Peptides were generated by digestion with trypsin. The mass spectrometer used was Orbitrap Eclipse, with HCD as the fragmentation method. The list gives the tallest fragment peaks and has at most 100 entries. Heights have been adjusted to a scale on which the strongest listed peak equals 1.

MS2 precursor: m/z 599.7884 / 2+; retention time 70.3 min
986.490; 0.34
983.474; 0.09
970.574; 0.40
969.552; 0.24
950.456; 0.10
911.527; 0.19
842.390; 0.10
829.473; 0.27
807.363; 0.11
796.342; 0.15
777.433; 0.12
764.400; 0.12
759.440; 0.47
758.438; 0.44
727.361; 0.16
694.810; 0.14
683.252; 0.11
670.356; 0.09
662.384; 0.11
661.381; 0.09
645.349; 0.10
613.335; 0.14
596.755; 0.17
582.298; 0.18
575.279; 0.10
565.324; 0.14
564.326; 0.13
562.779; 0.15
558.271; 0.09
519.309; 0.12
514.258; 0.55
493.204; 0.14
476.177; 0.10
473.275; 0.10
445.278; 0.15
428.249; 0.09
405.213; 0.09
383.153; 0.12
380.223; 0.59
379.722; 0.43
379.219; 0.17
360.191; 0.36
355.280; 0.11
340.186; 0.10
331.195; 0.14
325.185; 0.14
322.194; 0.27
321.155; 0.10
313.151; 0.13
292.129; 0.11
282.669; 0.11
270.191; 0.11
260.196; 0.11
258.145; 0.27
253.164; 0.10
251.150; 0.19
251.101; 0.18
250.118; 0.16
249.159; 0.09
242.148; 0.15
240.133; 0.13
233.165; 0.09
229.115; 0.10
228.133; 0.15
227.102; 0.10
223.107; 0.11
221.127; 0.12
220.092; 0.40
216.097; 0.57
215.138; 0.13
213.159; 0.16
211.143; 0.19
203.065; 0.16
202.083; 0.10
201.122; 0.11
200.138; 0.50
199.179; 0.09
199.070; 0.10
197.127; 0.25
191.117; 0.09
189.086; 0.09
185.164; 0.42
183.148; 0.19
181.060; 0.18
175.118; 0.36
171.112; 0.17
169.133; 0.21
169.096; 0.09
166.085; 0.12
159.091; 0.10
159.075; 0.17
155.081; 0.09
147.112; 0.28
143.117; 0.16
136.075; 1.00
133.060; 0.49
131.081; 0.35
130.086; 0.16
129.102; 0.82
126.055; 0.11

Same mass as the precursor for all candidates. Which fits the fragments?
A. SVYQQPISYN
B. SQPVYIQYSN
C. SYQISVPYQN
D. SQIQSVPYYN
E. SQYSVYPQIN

Option B, SQPVYIQYSN.

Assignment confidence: almost certain
Interpreted peaks: 133.060 y1 | 136.075 imm. Y | 199.070 b2-NH3 | 202.083 y2-H2O | 203.065 y2-NH3 | 216.097 b2 | 220.092 y2 | 313.151 b3 | 383.153 y3 | 493.204 y4-H2O | 575.279 b5 | 670.356 b6-H2O | 983.474 y8